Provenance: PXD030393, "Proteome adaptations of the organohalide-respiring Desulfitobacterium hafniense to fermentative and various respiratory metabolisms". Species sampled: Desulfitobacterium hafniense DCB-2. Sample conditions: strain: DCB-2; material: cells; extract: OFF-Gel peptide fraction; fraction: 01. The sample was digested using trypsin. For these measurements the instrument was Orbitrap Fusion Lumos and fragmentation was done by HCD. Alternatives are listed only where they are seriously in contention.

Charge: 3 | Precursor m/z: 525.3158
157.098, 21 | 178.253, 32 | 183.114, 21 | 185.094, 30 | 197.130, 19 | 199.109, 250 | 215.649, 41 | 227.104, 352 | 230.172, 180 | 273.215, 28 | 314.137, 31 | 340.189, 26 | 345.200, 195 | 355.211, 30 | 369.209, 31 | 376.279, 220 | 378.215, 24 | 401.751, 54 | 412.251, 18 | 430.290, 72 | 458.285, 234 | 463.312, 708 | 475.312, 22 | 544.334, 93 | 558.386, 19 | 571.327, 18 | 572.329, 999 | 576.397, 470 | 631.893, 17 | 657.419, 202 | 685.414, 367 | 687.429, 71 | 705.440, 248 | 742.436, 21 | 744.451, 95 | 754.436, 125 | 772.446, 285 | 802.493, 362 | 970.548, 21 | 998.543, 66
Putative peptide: [TMT6plex]-DINLSPEISK[TMT6plex]
P(correct): 99%
Theoretical neutral mass: 1572.9129 Da | Mass error: +8.1 ppm | Explained intensity: 95% | Bond coverage: 9 of 9 | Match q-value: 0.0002 | Protein: Acetyl-coenzyme A carboxylase carboxyl transferase subunit alpha (accA, B8FTK8) | Neutral mass: 1572.926 Da | Residues whose order the peaks leave open: none
Fragment assignments:
157.098 SP-CO internal
185.094 SP internal
199.109 PE-CO internal
227.104 PE internal
230.172 intact tag
314.137 SPE internal
340.189 PEI internal
345.200 b1
376.279 y1
401.751 y5^2+
430.290 a2
458.285 b2
463.312 y2
544.334 a3
558.386 y3-H2O
572.329 b3
576.397 y3
657.419 a4
685.414 b4
687.429 y4-H2O
705.440 y4
744.451 a5
754.436 b5-H2O
772.446 b5
802.493 y5
970.548 a7
998.543 b7